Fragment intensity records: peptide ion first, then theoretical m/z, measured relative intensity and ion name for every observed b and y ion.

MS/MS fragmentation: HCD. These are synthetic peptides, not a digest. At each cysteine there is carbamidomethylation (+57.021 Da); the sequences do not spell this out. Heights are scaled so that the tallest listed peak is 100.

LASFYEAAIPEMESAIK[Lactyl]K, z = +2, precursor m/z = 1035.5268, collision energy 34
147.113 14 y1
185.128 10 b2
272.160 12 b3
347.229 18 y2
460.313 6 y3
618.382 9 y5
747.425 8 y6
878.465 7 y7
1104.561 100 y9
1217.645 12 y10
1288.682 9 y11
1359.719 8 y12

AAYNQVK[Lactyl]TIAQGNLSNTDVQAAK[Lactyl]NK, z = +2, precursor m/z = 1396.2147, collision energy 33
261.156 69 y2
420.188 46 b4
461.272 68 y3
532.309 78 y4
548.246 48 b5
603.346 98 y5
647.315 70 b6
731.405 77 y6
830.473 45 y7
847.431 52 b7
945.500 29 y8
1160.591 36 y10
1247.623 79 y11
1531.771 100 y14
1659.830 45 y15
1730.867 68 y16

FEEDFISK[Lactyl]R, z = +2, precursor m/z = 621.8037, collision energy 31
175.119 100 y1
277.118 59 b2
375.235 26 y2
406.161 12 b3
462.267 61 y3
483.748 5 y7++
521.188 4 b4
548.269 4 y8++
575.351 41 y4
668.256 6 b5
722.420 62 y5
837.446 35 y6
966.489 91 y7
1095.532 26 y8

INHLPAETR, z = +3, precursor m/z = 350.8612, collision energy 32
175.119 27 y1
203.108 2 y3++
228.134 45 b2
239.642 2 b4++
276.167 91 y2
287.153 47 y5++
323.687 1 b6++
343.695 1 y6++
365.193 100 b3
388.208 3 b7++
405.209 58 y3
412.225 6 y7++
469.246 21 y8++
476.246 52 y4
478.277 35 b4
573.299 99 y5
646.367 3 b6
686.383 22 y6

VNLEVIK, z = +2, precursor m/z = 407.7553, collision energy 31
147.113 41 y1
214.119 36 b2
260.197 36 y2
301.200 1 y5++
327.203 2 b3
359.265 37 y3
456.245 23 b4
488.308 25 y4
555.314 2 b5
601.392 75 y5
715.435 100 y6

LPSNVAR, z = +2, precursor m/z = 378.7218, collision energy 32
175.119 7 y1
211.144 6 b2
230.137 1 y4++
246.156 4 y2
273.653 1 y5++
298.176 2 b3
322.180 100 y6++
345.224 3 y3
412.219 1 b4
459.267 15 y4
511.287 1 b5
546.299 50 y5
643.352 35 y6

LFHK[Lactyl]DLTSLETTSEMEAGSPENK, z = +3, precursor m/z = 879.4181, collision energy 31
131.081 2 y2++
147.113 18 y1
244.129 8 y4++
261.156 28 y2
261.160 28 b2
316.156 12 y6++
390.198 4 y3
398.219 13 b3
487.251 100 y4
507.766 2 b8++
574.283 15 y5
598.335 13 b4
628.830 10 b10++
631.305 44 y6
679.354 17 b11++
702.342 44 y7
713.362 10 b5
729.877 2 b12++
811.864 1 y15++
826.446 13 b6
831.384 32 y8
927.493 16 b7
962.425 28 y9
1014.525 12 b8
1091.467 19 y10
1127.609 5 b9
1178.499 26 y11
1245.571 1 b22++
1256.652 13 b10
1279.547 9 y12
1357.700 1 b11
1380.595 5 y13
1509.637 1 y14
1674.822 2 b14

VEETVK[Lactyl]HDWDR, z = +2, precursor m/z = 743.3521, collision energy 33
175.119 100 y1
229.118 60 b2
476.225 18 y3
591.252 32 y4
629.297 20 y9++
693.818 16 y10++
728.311 43 y5
928.427 34 y6
1027.496 27 y7
1128.543 41 y8
1257.586 30 y9

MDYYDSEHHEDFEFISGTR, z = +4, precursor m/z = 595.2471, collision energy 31
175.119 12 y1
210.614 5 y4++
247.075 15 b2
267.156 2 y5++
276.167 2 y2
333.188 18 y3
340.690 2 y6++
405.211 1 y7++
410.138 8 b3
420.220 100 y4
521.185 1 b8++
533.304 23 y5
535.243 1 y13+++
566.872 1 b13+++
573.201 1 b4
654.235 1 b10++
680.373 11 y6
688.228 2 b5
711.749 10 b11++
737.839 1 y12++
775.260 1 b6
785.283 6 b12++
809.415 2 y7
849.804 29 b13++
903.390 1 y15++
923.339 5 b14++
956.484 1 y8
979.880 1 b15++
984.922 1 y16++
1041.362 1 b8
1071.510 1 y9
1178.421 1 b9
1200.553 1 y10
1307.463 1 b10
1337.612 1 y11
1422.490 1 b11
1569.559 1 b12
1698.601 1 b13

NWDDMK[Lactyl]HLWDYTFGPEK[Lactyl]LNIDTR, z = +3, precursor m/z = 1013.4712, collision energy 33
175.119 14 y1
276.167 100 y2
301.130 12 b2
391.194 18 y3
416.156 3 b3
466.264 2 y7++
504.278 10 y4
531.183 6 b4
579.312 19 y9++
607.822 7 y10++
618.321 38 y5
707.298 4 b10++
731.405 42 y6
862.340 3 b6
931.521 29 y7
999.399 12 b7
1060.563 11 y8
1112.483 15 b8
1157.616 48 y9
1214.638 58 y10
1298.562 6 b9
1361.706 18 y11
1413.589 7 b10
1462.754 6 y12
1576.653 3 b11
1625.817 2 y13

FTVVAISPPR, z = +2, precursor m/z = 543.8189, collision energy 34
175.119 13 y1
249.123 21 b2
272.172 1 y2
285.174 1 y5++
348.192 8 b3
369.224 26 y3
370.227 4 y7++
447.260 4 b4
456.257 44 y4
518.297 2 b5
569.341 45 y5
640.378 100 y6
739.446 72 y7
838.515 41 y8
939.562 6 y9

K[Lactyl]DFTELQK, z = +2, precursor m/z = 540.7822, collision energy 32
147.113 39 y1
275.171 24 y2
316.150 54 b2
388.255 29 y3
403.700 2 b6++
463.219 18 b3
467.729 1 b7++
517.298 19 y4
564.266 7 b4
618.346 23 y5
693.309 10 b5
765.414 100 y6
880.441 60 y7
934.452 1 b7

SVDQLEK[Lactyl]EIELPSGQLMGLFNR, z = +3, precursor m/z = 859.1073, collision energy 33
175.119 31 y1
187.108 9 b2
289.162 7 y2
302.135 5 b3
430.193 7 b4
436.230 12 y3
543.277 6 b5
549.314 5 y4
606.336 37 y5
610.316 24 y11++
666.858 5 y12++
672.320 4 b6
737.376 40 y6
850.460 22 y7
852.443 4 y15++
872.436 9 b7
978.519 9 y8
1001.479 19 b8
1035.540 21 y9
1114.563 10 b9
1122.572 30 y10
1219.625 100 y11
1243.605 9 b10
1332.709 8 y12
1356.689 4 b11
1461.752 4 y13